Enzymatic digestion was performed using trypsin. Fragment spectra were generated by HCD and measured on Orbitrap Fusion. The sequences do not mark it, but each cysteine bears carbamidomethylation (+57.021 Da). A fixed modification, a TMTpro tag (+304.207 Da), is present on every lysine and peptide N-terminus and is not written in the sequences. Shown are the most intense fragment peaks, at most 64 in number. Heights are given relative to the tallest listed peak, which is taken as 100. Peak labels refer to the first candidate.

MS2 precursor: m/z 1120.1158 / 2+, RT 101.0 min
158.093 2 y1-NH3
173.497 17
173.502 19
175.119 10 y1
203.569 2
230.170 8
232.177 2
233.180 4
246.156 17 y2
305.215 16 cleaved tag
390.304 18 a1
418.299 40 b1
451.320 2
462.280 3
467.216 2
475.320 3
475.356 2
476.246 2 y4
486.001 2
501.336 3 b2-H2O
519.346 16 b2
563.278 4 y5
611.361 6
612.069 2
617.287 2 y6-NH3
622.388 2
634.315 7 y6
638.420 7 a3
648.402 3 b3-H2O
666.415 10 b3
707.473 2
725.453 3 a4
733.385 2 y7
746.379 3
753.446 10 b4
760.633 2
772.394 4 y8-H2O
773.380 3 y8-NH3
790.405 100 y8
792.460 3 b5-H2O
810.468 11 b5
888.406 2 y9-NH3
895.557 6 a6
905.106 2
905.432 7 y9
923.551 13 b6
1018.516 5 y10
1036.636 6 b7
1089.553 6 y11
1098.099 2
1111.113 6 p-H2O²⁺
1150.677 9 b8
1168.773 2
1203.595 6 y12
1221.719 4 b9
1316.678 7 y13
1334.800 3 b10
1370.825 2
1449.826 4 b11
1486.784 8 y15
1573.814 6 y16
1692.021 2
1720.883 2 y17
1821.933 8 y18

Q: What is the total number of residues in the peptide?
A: It has 19 residues.

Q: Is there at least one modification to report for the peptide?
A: No modifications to list.

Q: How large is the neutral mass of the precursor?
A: With 1.00728 as the proton mass, (m/z − 1.00728) × 2 = 2238.217 Da.

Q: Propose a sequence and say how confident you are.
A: LTFSGLLNALDGVASTEAR
Confidence in the match: 0.99

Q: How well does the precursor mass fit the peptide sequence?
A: With a calculated m/z of 1120.1163, the error comes to -0.4 ppm.